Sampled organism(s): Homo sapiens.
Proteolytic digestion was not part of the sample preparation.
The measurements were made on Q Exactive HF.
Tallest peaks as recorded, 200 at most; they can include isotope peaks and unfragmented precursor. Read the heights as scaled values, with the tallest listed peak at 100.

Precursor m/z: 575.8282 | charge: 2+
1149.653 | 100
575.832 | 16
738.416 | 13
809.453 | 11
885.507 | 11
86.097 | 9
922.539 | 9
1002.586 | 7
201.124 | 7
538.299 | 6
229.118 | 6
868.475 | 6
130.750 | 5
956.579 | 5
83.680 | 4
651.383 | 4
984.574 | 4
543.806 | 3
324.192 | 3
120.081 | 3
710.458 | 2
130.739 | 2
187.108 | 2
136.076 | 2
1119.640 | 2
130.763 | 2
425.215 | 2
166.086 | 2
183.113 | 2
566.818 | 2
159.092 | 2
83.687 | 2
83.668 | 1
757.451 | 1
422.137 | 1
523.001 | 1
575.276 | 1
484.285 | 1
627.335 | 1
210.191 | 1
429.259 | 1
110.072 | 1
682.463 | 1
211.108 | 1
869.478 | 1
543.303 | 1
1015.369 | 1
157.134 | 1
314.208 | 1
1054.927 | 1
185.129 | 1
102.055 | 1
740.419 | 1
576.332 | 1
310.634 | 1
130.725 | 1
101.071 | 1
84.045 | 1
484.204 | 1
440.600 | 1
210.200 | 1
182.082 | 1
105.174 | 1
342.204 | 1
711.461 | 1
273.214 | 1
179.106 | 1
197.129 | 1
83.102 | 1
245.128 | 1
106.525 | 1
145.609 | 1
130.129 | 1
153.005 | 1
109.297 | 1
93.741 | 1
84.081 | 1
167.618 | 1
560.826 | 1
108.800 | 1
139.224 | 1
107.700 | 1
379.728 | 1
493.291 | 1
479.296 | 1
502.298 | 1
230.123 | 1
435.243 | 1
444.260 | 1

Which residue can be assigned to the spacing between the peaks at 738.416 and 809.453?
The gap equals 71.037 and corresponds to alanine (A), which has a residue mass of 71.037.

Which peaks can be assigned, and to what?
182.08 (y1 +Y), 425.22 (y3 +SR), 538.30 (y4 +I), 651.38 (y5 +I), 738.42 (y6 +S), 809.45 (y7 +A), 922.54 (y8 +I), 229.12 (b2 +EV), 342.20 (b3 +I), 502.30 (y9-H2O²⁺), 211.11 (b2-H2O), 324.19 (b3-H2O), 102.06 (a1), 201.12 (a2), 314.21 (a3), 566.82 (p-H2O²⁺), 575.83 (p²⁺), 84.05 (imm(E-H2O)), 86.10 (imm(L/I)), 136.08 (imm(Y)), 230.12 (b2 13C), 576.33 (p²⁺ 13C)

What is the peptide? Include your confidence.
EVIASIISRY (confidence 99%)

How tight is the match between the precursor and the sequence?
The error is +2.1 ppm, given a calculated m/z of 575.8270.

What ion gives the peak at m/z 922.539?
The peak at m/z 922.539 comes from y8, that is, the last 8 residues (IASIISRY), charge 1+.

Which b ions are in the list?
b2 and b3.